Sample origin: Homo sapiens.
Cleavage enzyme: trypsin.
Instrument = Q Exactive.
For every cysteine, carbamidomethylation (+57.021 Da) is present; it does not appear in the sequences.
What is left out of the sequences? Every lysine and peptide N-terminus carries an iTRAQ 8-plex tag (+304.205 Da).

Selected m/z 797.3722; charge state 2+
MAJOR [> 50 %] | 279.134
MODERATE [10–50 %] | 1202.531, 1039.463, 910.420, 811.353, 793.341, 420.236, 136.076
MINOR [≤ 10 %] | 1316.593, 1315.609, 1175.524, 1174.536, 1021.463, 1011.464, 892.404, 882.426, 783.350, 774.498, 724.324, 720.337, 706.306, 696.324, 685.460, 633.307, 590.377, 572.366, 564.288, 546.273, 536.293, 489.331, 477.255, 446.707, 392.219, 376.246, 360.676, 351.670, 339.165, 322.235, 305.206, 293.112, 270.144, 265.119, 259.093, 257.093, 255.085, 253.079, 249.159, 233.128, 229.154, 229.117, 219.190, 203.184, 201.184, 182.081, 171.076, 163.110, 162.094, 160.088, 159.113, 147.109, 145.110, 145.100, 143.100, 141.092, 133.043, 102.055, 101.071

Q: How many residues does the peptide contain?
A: It contains 11 residues.

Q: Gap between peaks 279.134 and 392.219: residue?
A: The gap comes to 113.085. The residue that fits is leucine or isoleucine (L/I), residue mass 113.084.

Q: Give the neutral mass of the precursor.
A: Take the m/z, subtract 1.00728, multiply what remains by 2, and you get 1592.730 Da.

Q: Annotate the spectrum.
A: 279.134: y_2; 136.076: immonium Y; 1039.463: b_7; 420.236: b_1; 811.353: b_5; 1202.531: b_8; 910.420: b_6; 793.341: b_5-H2O; 1174.536: a_8; 724.324: b_4; 564.288: b_3; 882.426: a_6; 1011.464: a_7; 892.404: b_6-H2O; 182.081: y_1; 102.055: immonium E; 477.255: b_2; 696.324: a_4; 1021.463: b_7-H2O; 546.273: b_3-H2O; 133.043: immonium C(cam); 229.117: internal VE; 392.219: y_3; 293.112: internal EY; 265.119: internal EY-CO; 706.306: b_4-H2O; 536.293: a_3; 1315.609: b_9

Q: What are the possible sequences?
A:
1. DGSCSVEYIPY - 99%

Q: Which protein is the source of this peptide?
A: Filamin-A (FLNA, P21333), residues 1407 to 1417.

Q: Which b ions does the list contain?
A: b1, b2, b3, b4, b5, b6, b7, b8 and b9.

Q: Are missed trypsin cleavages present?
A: None were missed.